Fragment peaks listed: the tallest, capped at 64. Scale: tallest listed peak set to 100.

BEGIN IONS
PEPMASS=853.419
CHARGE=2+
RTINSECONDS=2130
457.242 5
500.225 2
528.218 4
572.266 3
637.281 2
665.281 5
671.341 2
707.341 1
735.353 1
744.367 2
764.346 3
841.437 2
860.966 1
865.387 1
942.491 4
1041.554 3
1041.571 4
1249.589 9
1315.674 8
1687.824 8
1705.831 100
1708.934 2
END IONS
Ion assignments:
- 457.242: y3
- 500.225: a5
- 528.218: b5
- 572.266: y4
- 637.281: a6
- 665.281: b6
- 671.341: y5
- 707.341: y12-NH3^2+
- 735.353: y13-H2O^2+
- 744.367: y13^2+
- 764.346: b7
- 841.437: y7
- 865.387: b8
- 942.491: y8
- 1041.554: y9
- 1249.589: b12
- 1315.674: y11
- 1705.831: precursor
Hits:
1) AFGDHHVTAVVDYFK: 99%
Theoretical neutral mass: 1704.8260 Da; Bond coverage: 9 of 14; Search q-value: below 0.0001; Protein match: TonB-dependent receptor (CCNA_00615, A0A0H3C5V2); Residues: 255-269; Taxon: Caulobacter vibrioides

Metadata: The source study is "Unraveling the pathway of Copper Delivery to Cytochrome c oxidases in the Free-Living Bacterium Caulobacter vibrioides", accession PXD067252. The sample derives from Caulobacter vibrioides NA1000. The proteins were cleaved with trypsin. Instrument used: timsTOF Pro.